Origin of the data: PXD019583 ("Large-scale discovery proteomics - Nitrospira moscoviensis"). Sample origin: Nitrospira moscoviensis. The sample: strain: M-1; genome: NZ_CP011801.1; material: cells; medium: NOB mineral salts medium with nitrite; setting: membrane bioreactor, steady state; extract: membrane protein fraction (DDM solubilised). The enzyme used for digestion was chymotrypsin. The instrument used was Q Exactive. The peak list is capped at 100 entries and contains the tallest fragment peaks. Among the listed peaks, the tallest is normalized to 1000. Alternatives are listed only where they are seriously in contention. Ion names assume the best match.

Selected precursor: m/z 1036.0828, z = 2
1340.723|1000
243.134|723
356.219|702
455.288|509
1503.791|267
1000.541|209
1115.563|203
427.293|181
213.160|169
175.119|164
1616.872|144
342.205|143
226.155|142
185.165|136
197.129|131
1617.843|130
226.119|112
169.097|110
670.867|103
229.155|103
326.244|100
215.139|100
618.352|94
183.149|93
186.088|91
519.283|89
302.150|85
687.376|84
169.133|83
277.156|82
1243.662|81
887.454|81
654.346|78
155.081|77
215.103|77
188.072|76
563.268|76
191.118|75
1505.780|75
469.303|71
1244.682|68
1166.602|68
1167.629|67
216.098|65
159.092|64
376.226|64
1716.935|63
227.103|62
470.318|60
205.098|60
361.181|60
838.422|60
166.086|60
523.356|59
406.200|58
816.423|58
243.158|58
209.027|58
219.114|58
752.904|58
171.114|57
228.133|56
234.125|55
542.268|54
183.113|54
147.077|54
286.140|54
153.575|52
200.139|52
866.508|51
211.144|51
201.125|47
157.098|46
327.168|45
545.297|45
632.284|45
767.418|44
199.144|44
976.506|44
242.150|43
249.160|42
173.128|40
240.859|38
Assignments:
175.119,y1+
361.181,y3+
687.376,y6+
816.423,y7+
887.454,y8+
1000.541,y9+
1115.563,y10+
1243.662,y11+
1340.723,y12+
670.867,y12++
1503.791,y13+
1616.872,y14+
243.134,b2+
356.219,b3+
455.288,b4+
215.139,a2+
427.293,a4+
185.165,int. IV-CO
186.088,int. NA
213.160,int. IV
226.155,int. PK
249.160,int. LY-CO
277.156,int. LY
326.244,int. IVL
342.205,int. EIV
376.226,int. VLY
654.346,int. PKDLAE
Best match: IEIVLYPKDLAEIVNADR
Chance of being right: 99%
Modified residues: none; Formula: C94H155N23O29; Explained intensity: 61%; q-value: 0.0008; Protein match: OmpA-like domain-containing protein (NITMOv2_2507, A0A0K2GD97); Specificity: one end was not made by the enzyme; Order taken from the database: I1-E2, I13-N15, A16-D17